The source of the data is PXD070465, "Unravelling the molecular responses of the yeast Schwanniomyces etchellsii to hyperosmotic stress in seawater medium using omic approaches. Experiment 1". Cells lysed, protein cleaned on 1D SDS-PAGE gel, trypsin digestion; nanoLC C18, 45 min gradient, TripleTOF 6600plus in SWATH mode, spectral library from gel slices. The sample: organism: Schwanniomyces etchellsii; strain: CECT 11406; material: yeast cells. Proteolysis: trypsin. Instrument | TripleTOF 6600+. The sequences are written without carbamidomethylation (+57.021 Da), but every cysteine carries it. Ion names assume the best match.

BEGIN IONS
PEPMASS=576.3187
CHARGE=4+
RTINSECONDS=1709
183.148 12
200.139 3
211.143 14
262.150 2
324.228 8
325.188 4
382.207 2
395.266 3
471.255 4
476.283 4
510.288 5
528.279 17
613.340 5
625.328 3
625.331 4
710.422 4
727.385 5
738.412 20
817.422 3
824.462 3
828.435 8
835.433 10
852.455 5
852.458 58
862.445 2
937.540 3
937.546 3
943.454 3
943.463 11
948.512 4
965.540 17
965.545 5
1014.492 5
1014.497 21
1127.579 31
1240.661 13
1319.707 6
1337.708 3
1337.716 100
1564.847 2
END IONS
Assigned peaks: [(262.150, "y2 +SR"), (476.283, "y4 +TL"), (613.340, "y5 +H"), (727.385, "y6 +N"), (828.435, "y7 +T"), (943.463, "y8 +D"), (1014.497, "y9 +A"), (1127.579, "y10 +L"), (1240.661, "y11 +L"), (1337.716, "y12 +P"), (1564.847, "y14 +NI"), (471.255, "b5"), (528.279, "b6 +G"), (625.331, "b7 +P"), (738.412, "b8 +I"), (852.458, "b9 +N"), (965.540, "b10 +I"), (1319.707, "y12-H2O"), (835.433, "b9-NH3"), (948.512, "b10-NH3"), (710.422, "a8"), (824.462, "a9"), (937.546, "a10"), (183.148, "internal PI-CO"), (211.143, "internal PI"), (324.228, "internal IPL"), (325.188, "internal PIN"), (382.207, "internal GPIN"), (395.266, "internal PLLA")]
Best hit: KDGGLGPINIPLLADTNHTLSR (near certain, 99%)
Modifications: none; Elemental formula: C100H168N30O32; Matched intensity: 91%; Observed mass: 2301.246 Da